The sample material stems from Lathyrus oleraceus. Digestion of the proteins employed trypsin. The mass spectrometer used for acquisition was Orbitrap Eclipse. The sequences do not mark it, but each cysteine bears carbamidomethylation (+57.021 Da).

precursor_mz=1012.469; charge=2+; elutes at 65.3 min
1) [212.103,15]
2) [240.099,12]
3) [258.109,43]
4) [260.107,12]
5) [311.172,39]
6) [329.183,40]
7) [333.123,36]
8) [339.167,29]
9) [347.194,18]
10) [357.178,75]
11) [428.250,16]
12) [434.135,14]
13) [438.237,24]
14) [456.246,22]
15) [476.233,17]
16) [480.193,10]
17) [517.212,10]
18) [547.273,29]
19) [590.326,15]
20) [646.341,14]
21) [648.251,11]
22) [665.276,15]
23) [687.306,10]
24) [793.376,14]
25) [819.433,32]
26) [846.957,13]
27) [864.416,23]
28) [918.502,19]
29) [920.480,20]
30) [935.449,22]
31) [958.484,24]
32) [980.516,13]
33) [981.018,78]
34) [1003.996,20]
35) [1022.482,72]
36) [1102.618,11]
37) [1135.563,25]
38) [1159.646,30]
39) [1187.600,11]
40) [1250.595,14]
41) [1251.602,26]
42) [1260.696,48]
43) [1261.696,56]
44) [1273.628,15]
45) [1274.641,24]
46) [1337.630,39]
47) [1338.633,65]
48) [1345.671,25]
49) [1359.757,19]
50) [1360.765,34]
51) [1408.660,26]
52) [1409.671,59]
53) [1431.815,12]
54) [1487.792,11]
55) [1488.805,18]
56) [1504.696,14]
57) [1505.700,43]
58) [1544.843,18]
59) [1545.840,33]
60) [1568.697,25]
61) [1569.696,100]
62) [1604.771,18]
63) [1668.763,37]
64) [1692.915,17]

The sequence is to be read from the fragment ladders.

Neutral precursor mass: 2022.923 Da, from m/z 1012.469 at charge 2+.

Starting from water plus a proton (19.018), the y series reads from the C-terminus:
y 347.194: +328.176 = a gap, not read here
y 476.233: +129.039 = E
y 547.273: +71.040 = A
y 646.341: +99.068 = V
y 793.376: +147.035 = M(+15.99)
y 864.416: +71.040 = A
y 935.449: +71.033 = A
y 1022.482: +87.033 = S
y 1135.563: +113.081 = L/I
y 1250.595: +115.032 = D
y 1337.630: +87.035 = S
y 1408.660: +71.030 = A
y 1568.697: +160.037 = C(+57.02)
Remaining mass between the last y ion and MH+: 455.23 = a gap, not read here

In the b series, reading runs from the N-terminus and begins at a proton (1.007):
b 258.109: +257.102 = perhaps A + W, or C(+57.02) + P, or E + Q (order unknown)
b 357.178: +99.069 = V
b 456.246: +99.068 = V
b 687.306: +231.060 = perhaps A + C(+57.02) (order unknown)

From these steps alone: {257.102}VVCASDLSAAM(+15.99)VAE{328.176}. L is written for L/I.

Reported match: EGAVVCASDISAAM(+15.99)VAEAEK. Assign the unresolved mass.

The gap of 257.102 is EGA, calculated 257.101.
The gap of 328.176 is AEK, calculated 328.175.
Total: 2022.924 Da calculated, 2022.923 Da from the precursor.

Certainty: confident, 99%
Assignments: 240.10 b3-H2O, 258.11 b3, 329.18 y3-H2O, 339.17 b4-H2O, 347.19 y3, 357.18 b4, 428.25 a5, 434.14 int. CASD, 438.24 b5-H2O, 456.25 b5, 476.23 y4, 547.27 y5, 646.34 y6, 687.31 b7, 793.38 y7, 864.42 y8, 935.45 y9, 958.48 y10-CH4SO, 1022.48 y10, 1135.56 y11, 1250.60 y12, 1273.63 y13-CH4SO, 1337.63 y13, 1408.66 y14, 1504.70 y15-CH4SO, 1568.70 y15
Apparently also in the isolation window: NAM(+15.99)FGGAVTGALVSAASNNKK, charge 2, m/z 1012.52; its peaks: 333.12 b3, 480.19 b4, 590.33 y5, 665.28 b7, 819.43 y8, 918.50 y9, 1102.62 y11, 1159.65 y12, 1260.70 y13, 1359.76 y14, 1544.84 y17